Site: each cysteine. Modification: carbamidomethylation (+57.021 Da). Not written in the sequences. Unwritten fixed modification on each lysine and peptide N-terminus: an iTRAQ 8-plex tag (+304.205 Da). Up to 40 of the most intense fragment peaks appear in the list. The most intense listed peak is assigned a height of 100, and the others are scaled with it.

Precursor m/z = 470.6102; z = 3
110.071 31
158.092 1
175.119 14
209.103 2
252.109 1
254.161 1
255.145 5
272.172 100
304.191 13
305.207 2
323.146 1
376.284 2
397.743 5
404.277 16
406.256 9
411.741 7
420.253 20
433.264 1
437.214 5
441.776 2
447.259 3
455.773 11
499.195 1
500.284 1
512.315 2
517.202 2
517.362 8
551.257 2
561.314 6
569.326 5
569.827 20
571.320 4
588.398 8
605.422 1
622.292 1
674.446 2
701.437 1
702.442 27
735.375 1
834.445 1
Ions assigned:
110.071: H immonium
158.092: y1-NH3
175.119: y1
209.103: HA internal
252.109: NH internal
254.161: y2-H2O
255.145: y2-NH3
272.172: y2
323.146: ANH internal
376.284: a1
404.277: b1
411.741: b5-NH3++
420.253: b5++
437.214: HALD internal
447.259: b6-NH3++
455.773: b6++
500.284: y4
512.315: b7++
517.362: b2
561.314: b8-NH3++
569.827: b8++
571.320: y5
588.398: b3
674.446: a4
702.442: b4
Sequence: VIANHALDPR (confidence 99%)
Modifications: only the fixed ones | Formula: C55[13C]7H104N19[15N]O17 | Error: -0.4 ppm | Cleavages seen: 9 of 9 | From protein: RanBD1 domain-containing protein (PTTT1_LOCUS1947, A0A8J9T4H2) | Location: 58-67 | Protein's organism: Phaeodactylum tricornutum

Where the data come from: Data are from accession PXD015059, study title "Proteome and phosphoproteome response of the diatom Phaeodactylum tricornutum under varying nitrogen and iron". This sample is of Phaeodactylum tricornutum origin. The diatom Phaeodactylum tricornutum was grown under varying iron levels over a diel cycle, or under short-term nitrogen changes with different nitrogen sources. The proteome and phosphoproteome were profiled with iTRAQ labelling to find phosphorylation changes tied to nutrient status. Sample conditions: material: cells. Proteolysis was carried out with trypsin. These spectra were measured on LTQ Orbitrap Velos.